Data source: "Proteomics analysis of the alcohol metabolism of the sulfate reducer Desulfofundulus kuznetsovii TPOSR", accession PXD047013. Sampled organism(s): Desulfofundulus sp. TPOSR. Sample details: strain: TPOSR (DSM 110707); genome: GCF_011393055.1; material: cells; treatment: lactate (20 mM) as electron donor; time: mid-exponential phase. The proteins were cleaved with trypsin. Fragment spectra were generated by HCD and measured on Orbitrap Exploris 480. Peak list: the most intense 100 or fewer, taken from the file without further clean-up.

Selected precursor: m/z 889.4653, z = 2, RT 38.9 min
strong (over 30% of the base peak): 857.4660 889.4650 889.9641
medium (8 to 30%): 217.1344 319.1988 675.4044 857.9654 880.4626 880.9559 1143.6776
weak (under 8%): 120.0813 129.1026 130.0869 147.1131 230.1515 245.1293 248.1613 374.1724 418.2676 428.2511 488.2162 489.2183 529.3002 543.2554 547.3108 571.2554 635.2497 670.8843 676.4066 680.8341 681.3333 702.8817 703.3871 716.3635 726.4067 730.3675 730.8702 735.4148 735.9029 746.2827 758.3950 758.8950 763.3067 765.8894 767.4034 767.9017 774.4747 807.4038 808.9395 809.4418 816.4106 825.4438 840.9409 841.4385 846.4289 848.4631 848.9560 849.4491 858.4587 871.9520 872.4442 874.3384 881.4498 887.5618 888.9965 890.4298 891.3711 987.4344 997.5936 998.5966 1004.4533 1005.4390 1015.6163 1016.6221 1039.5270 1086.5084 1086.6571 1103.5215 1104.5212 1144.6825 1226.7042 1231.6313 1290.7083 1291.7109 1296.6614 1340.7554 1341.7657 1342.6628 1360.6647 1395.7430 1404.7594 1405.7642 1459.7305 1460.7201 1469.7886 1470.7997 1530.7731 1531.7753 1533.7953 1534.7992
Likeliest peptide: PFENM[Oxidation]GAQLVKEVATK
ID confidence: 99%
Modifications: oxidation on M5
Mass error: +4.5 ppm
Matched intensity: 91%
From protein: Chaperonin GroEL (groEL, A0A1M6E6S5)
Peptide ends: one end was not made by the enzyme
Order taken from the database: none
Ions assigned: 147.1131 -> y1; 248.1613 -> y2; 319.1988 -> y3; 418.2676 -> y4; 547.3108 -> y5; 675.4044 -> y6; 774.4747 -> y7; 887.5618 -> y8; 1015.6163 -> y9; 1086.6571 -> y10; 1143.6776 -> y11; 1290.7083 -> y12; 1404.7594 -> y13; 702.8817 -> y13 2+; 1533.7953 -> y14; 767.4034 -> y14 2+; 840.9409 -> y15 2+; 245.1293 -> b2; 374.1724 -> b3; 488.2162 -> b4; 635.2497 -> b5; 763.3067 -> b7; 891.3711 -> b8; 1004.4533 -> b9; 1103.5215 -> b10; 1360.6647 -> b12; 680.8341 -> b12 2+; 1459.7305 -> b13; 730.3675 -> b13 2+; 1530.7731 -> b14; 765.8894 -> b14 2+; 816.4106 -> b15 2+; 129.1026 -> y1-H2O; 130.0869 -> y1-NH3; 230.1515 -> y2-H2O; 529.3002 -> y5-H2O; 998.5966 -> y9-NH3; 1340.7554 -> y13-CH4SO; 670.8843 -> y13-CH4SO 2+; 758.3950 -> y14-H2O 2+; 808.9395 -> y15-CH4SO 2+; 571.2554 -> b5-CH4SO; 746.2827 -> b7-NH3; 874.3384 -> b8-NH3; 987.4344 -> b9-NH3; 1039.5270 -> b10-CH4SO; 1296.6614 -> b12-CH4SO; 1342.6628 -> b12-H2O; 807.4038 -> b15-H2O 2+; 217.1344 -> a2; 857.4660 -> prec-CH4SO 2+; 880.4626 -> prec-H2O 2+; 880.9559 -> prec-NH3 2+; 889.4650 -> prec 2+; 428.2511 -> internal KEVA; 120.0813 -> immonium F; 489.2183 -> b4 isotope; 676.4066 -> y6 isotope; 681.3333 -> b12 2+ isotope; 703.3871 -> y13 2+ isotope; 730.8702 -> b13 2+ isotope; 758.8950 -> y14-H2O 2+ isotope; 767.9017 -> y14 2+ isotope; 809.4418 -> y15-CH4SO 2+ isotope; 841.4385 -> y15 2+ isotope; 857.9654 -> prec-CH4SO 2+ isotope; 881.4498 -> prec-NH3 2+ isotope; 889.9641 -> prec 2+ isotope; 1016.6221 -> y9 isotope; 1104.5212 -> b10 isotope; 1144.6825 -> y11 isotope; 1291.7109 -> y12 isotope; 1341.7657 -> y13-CH4SO isotope; 1405.7642 -> y13 isotope; 1531.7753 -> b14 isotope; 1534.7992 -> y14 isotope